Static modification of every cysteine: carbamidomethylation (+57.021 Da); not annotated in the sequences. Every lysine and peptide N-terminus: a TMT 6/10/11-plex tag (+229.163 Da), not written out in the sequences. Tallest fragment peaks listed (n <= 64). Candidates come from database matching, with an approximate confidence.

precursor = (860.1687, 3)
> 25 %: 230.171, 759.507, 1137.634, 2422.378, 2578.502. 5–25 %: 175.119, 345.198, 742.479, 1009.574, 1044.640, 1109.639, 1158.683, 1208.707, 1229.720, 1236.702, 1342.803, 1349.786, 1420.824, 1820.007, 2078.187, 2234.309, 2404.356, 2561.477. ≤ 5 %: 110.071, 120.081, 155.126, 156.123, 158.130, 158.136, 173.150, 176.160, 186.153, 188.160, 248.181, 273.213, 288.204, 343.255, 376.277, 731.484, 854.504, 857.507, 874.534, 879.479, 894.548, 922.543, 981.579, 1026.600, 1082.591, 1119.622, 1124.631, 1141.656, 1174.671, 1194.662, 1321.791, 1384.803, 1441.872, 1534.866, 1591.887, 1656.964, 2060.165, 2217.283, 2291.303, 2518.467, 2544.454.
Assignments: 175.119 y1 | 288.204 y2 | 759.507 y4 | 874.534 y5 | 1044.640 y7 | 1158.683 y8 | 1229.720 y9 | 1342.803 y10 | 1441.872 y11 | 1656.964 y13 | 2234.309 y16 | 345.198 b1 | 922.543 b4 | 1009.574 b5 | 1137.634 b6 | 1236.702 b7 | 1349.786 b8 | 1420.824 b9 | 1534.866 b10 | 1591.887 b11 | 1820.007 b13 | 2291.303 b15 | 742.479 y4-NH3 | 857.507 y5-NH3 | 1141.656 y8-NH3 | 2217.283 y16-NH3 | 1119.622 b6-H2O | 731.484 a3 | 894.548 a4 | 981.579 a5 | 1109.639 a6 | 1208.707 a7 | 1321.791 a8 | 2578.502 parent | 230.171 cleaved tag
Proposed peptides:
  DGKYSQVLANGLDNKLR	almost certain
Matched intensity: 72%; Backbone bonds with an ion: 13 of 16; Protein: Small ribosomal subunit protein uS13 (RPS18, P62269); Position in protein: 92-108; Observed mass: 2577.484 Da; Order taken from the database: G2-Y4, N14-K15

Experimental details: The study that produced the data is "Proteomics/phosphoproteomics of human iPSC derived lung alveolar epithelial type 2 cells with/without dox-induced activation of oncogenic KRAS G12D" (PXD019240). The sample comes from Homo sapiens. Sample conditions: strain: iPSC line with NKX2-1 GFP and SFTPC tdTomato reporters; material: iPSC-derived alveolar epithelial type 2 cells; genotype: doxycycline-inducible KRAS G12D in AAVS1; extract: whole proteome; tmt mix: doxycycline vs vehicle. Peptides were generated by digestion with trypsin. Spectra from Q Exactive HF-X. Processing: isotope clusters collapsed and converted to charge 1; other peaks left as measured.